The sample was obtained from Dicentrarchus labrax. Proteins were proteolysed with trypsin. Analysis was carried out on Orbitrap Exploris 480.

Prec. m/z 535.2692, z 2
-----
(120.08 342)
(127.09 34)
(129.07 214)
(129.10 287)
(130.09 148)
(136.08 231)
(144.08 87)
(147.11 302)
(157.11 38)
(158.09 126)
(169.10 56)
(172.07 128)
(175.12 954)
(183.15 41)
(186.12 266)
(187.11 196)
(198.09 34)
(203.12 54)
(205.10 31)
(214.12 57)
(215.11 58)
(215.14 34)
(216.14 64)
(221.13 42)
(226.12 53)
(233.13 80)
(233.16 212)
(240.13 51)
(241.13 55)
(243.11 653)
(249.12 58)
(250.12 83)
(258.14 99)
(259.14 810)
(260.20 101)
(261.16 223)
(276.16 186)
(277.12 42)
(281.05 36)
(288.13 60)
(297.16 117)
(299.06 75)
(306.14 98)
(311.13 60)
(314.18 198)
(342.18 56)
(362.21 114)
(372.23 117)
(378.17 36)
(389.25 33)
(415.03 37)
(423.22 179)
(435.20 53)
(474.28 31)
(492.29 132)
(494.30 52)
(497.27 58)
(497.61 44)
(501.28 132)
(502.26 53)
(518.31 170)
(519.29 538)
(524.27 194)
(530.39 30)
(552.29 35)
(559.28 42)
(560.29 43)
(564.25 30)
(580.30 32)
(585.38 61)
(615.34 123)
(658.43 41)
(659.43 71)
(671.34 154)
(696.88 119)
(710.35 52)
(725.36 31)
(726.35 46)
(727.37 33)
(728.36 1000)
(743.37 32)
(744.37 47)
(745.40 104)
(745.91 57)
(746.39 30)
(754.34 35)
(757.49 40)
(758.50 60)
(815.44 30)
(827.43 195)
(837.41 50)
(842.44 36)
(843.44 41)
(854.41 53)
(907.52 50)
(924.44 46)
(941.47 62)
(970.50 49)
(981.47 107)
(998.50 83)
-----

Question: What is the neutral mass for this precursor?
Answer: That works out to 1068.524 Da: (m/z − 1.00728) × 2.

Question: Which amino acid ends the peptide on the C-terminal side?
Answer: Lysine, i.e. K.

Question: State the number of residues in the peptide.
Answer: The peptide is 10 residues long.

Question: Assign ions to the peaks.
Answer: y1 +K = 147.11; y2 +E = 276.16; y3 +F = 423.22; y4 +T = 524.27; y5 +F = 671.34; y6 +G = 728.36; y7 +V = 827.43; y8 +N = 941.47; y9 +G = 998.50; b2 +AG = 129.07; b3 +N = 243.11; b4 +V = 342.18; y1-H2O = 129.10; y1-NH3 = 130.09; y2-H2O = 258.14; y6-H2O = 710.35; y8-NH3 = 924.44; y9-NH3 = 981.47; a3 = 215.11; a4 = 314.18; internal GFT-H2O = 288.13; internal GFT = 306.14; imm. F = 120.08

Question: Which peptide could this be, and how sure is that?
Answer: AGNVGFTFEK
Confidence: 0.99
Next best: n/a

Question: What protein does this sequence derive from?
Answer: Transcobalamin-like C-terminal domain-containing protein (tcn2, A0A8C4IJE5), residues 361 to 370.

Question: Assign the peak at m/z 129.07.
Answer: Ion: b2. m/z: 129.07. Corresponds to the first 2 residues (AG), charge 1+.